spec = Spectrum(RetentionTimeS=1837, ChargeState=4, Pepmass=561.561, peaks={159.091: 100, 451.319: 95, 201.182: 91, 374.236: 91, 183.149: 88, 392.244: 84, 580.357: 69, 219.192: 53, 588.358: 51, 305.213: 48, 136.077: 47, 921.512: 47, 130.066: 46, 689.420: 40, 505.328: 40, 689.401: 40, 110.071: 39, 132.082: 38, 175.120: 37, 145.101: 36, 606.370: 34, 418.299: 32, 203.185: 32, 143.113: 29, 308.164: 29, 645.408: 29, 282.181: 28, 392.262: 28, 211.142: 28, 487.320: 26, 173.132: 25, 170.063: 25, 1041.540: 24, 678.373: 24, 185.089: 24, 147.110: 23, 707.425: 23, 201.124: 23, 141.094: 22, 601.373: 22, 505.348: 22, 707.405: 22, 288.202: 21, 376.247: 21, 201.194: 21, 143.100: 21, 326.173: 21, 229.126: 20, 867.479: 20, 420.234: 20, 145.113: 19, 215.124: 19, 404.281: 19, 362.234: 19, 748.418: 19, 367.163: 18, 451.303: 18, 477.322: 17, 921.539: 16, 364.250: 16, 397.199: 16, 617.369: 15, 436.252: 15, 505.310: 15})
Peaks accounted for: {"y1 +K(itraq8)": 451.32, "y2 +E": 580.36, "y4 +TW": 867.48, "y6 +SS": 1041.54, "b1 +(itraq8)-S": 392.24, "b2 +I": 505.33, "b3 +T": 606.37, "b4 +T": 707.43, "b6 +VD": 921.51, "y3-H2O": 748.42, "b2-H2O": 487.32, "b3-H2O": 588.36, "b4-H2O": 689.42, "a1": 364.25, "a2": 477.32, "int(PLA)": 282.18, "imm. W": 159.09, "cleaved tag": 305.21}
Peptide: (itraq8)-SITTVDPLASSTWEK(itraq8) (prob. 0.99)
Elemental formula: C86[13C]14H163N23[15N]2O32
Monoisotopic mass: 2242.2306 Da
Backbone bonds with an ion: 9 of 14
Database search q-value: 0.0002

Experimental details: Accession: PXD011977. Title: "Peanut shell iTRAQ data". Material from Arachis hypogaea was analysed. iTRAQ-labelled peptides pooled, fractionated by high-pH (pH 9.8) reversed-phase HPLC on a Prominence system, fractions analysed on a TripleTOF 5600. Recorded for this sample: run type: fraction series; material: shell; extract: high-pH reversed-phase peptide fraction; itraq channels: mixed treatment conditions. Digestion was done with trypsin. What were the spectra measured on? TripleTOF 5600.